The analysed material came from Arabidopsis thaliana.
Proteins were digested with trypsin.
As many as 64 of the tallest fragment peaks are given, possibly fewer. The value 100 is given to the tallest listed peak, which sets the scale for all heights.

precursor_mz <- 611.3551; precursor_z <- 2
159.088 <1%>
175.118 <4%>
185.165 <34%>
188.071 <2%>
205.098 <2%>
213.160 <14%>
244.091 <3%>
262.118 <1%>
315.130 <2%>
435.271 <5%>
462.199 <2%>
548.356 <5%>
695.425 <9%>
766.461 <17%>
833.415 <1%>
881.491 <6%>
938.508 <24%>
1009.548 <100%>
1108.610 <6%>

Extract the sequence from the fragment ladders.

Precursor at m/z 611.3551 and 2+, hence neutral mass 1220.696 Da.

Start at 19.018 (water plus a proton) and follow the y series from the C-terminus:
y1 175.118: +156.100 = R
y3 435.271: +260.153 = possibly F + L/I (order not shown)
y4 548.356: +113.085 = L/I
y5 695.425: +147.069 = F
y6 766.461: +71.036 = A
y7 881.491: +115.030 = D
y8 938.508: +57.017 = G
y9 1009.548: +71.040 = A
y10 1108.610: +99.062 = V
How far from the last y ion to MH+? 113.09 = L/I

Partial sequence: LVAGDAFL(260.153 Da)R. Mass does not tell L from I, so L stands for either.

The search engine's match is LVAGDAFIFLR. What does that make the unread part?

- FL: calculated 260.152, observed 260.153
Calculated mass 1220.692 Da; observed 1220.696 Da.

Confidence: 0.99
What each peak is: 175.118: y1 | 185.165: a2 | 213.160: b2 | 244.091: int(AGD) | 315.130: int(AGDA) | 435.271: y3 | 548.356: y4 | 695.425: y5 | 766.461: y6 | 881.491: y7 | 938.508: y8 | 1009.548: y9 | 1108.610: y10